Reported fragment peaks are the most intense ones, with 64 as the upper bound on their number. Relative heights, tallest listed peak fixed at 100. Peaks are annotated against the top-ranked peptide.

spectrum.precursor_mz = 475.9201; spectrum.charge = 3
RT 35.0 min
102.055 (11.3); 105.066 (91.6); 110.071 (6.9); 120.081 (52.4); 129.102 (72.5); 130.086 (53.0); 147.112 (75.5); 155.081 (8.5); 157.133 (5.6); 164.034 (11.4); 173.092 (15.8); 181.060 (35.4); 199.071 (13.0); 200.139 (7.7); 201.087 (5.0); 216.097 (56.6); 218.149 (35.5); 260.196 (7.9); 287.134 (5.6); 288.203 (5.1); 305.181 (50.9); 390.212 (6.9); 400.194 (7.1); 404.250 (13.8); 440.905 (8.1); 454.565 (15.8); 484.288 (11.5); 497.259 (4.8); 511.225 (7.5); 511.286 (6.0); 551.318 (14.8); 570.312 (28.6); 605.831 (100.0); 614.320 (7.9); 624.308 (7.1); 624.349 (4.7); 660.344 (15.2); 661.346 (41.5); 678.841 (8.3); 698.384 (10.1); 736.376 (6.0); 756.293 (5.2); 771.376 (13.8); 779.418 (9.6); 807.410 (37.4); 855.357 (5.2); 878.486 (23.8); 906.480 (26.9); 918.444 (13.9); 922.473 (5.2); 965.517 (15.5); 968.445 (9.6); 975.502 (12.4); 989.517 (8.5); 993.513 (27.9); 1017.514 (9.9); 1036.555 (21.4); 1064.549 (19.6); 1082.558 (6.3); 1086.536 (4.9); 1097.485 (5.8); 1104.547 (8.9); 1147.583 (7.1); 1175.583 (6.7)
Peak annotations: [(605.831, "y11++"), (147.112, "y1"), (129.102, "y1-H2O"), (216.097, "b2"), (130.086, "y1-NH3"), (120.081, "immonium F"), (305.181, "y3"), (661.346, "y12-NH3++"), (218.149, "y2"), (570.312, "y10++"), (551.318, "y5"), (404.250, "y4"), (199.071, "b2-NH3"), (484.288, "y8++"), (698.384, "y6"), (1104.547, "b10-NH3"), (200.139, "y2-H2O"), (400.194, "AGDR internal"), (287.134, "b3")]
Hits:
- SQAGDRIFFVSAK	confident, 99%
Modified residues: none; Mass error: -1.9 ppm; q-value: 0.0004; From protein: Mitofusin-2 (MFN2, O95140); Residues: 295-307; Species: Homo sapiens; Measured neutral mass: 1424.738 Da

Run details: The biological material was derived from Homo sapiens. Recorded for this sample: material: right atrium biopsy; clinical group: mitral valve regurgitation; fraction: 12. Proteins were digested with trypsin. Instrument: Q Exactive (fragmentation by HCD).